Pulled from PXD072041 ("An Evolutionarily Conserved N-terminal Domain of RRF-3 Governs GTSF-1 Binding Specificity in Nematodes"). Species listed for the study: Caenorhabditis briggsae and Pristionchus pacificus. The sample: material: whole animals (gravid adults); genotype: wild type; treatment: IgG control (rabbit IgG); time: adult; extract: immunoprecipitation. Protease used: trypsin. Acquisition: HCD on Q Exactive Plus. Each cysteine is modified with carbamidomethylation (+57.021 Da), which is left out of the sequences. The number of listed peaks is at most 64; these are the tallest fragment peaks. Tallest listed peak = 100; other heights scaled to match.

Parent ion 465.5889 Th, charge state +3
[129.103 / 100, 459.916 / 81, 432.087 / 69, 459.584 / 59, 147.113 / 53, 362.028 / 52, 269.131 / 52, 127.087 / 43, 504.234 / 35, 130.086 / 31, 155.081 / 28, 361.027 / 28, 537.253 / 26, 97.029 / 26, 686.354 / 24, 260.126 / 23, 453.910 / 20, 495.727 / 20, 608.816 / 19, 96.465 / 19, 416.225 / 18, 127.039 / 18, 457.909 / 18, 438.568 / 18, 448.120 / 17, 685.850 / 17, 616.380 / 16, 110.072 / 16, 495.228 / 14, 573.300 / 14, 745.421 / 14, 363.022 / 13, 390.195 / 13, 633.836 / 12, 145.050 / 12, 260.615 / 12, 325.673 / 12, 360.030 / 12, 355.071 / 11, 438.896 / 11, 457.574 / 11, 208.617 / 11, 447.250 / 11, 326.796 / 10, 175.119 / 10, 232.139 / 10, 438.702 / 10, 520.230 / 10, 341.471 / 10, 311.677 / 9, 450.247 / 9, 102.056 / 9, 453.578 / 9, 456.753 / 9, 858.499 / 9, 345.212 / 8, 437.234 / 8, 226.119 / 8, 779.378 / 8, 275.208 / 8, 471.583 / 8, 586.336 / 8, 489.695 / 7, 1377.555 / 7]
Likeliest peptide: QRHDLENNLKK
Est. probability: 0.99
Chemical formula: C58H99N21O19 | Precursor error: +1.6 ppm
Peak assignments:
* 147.113 = y1
* 275.208 = y2
* 616.380 = y5
* 745.421 = y6
* 858.499 = y7
* 537.253 = b4
* 269.131 = b4++
* 325.673 = b5++
* 779.378 = b6
* 390.195 = b6++
* 504.234 = b8++
* 129.103 = y1-H2O
* 130.086 = y1-NH3
* 520.230 = b4-NH3
* 260.126 = b4-H2O++
* 260.615 = b4-NH3++
* 438.702 = b7-NH3++
* 495.228 = b8-H2O++
* 495.727 = b8-NH3++
* 459.584 = prec-H2O+++
* 459.916 = prec-NH3+++
* 102.056 = Imm-E
* 110.072 = Imm-H